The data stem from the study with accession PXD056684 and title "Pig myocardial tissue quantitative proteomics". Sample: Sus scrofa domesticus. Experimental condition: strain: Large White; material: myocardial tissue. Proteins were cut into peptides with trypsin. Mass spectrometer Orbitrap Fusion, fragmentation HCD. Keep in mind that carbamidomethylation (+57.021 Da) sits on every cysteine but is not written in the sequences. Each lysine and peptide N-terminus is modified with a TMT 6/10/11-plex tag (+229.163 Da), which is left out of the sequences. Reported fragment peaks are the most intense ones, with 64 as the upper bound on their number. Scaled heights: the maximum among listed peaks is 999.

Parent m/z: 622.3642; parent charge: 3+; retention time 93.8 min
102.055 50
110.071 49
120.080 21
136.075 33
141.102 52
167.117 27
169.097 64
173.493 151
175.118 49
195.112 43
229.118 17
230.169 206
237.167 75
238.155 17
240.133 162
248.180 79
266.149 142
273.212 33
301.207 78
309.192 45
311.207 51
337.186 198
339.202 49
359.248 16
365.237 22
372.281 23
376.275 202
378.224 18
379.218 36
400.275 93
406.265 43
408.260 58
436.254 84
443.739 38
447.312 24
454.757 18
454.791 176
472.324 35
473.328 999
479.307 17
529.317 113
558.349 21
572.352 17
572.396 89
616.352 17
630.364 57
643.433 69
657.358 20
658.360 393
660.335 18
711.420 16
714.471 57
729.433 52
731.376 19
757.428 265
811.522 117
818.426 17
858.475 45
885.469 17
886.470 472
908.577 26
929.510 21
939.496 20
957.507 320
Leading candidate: AVEEVEAPPAAVPK
Posterior probability: 0.99
Formula: C79[13C]8H143N17[15N]2O25; Precursor error: -0.2 ppm; Intensity explained: 84%
Peak annotations: 473.328 (y2), 886.470 (b6), 658.360 (b4), 957.507 (b7), 757.428 (b5), 230.169 (intact tag), 376.275 (y1), 337.186 (int APPA), 454.791 (y7^2), 240.133 (int PAA), 266.149 (int APP), 811.522 (y6), 529.317 (b3), 400.275 (b2), 572.396 (y3), 436.254 (int PPAAV), 301.207 (b1), 237.167 (y2^2), 643.433 (y4), 169.097 (int AP), 714.471 (y5), 630.364 (a4), 729.433 (a5), 141.102 (int AP-CO), 102.055 (imm. E), 339.202 (int PAAV), 858.475 (a6), 406.265 (y6^2), 195.112 (int PP), 273.212 (a1), 167.117 (int PP-CO), 908.577 (y7), 372.281 (a2), 929.510 (a7), 939.496 (b7-H2O), 229.118 (int VE), 359.248 (y1-NH3)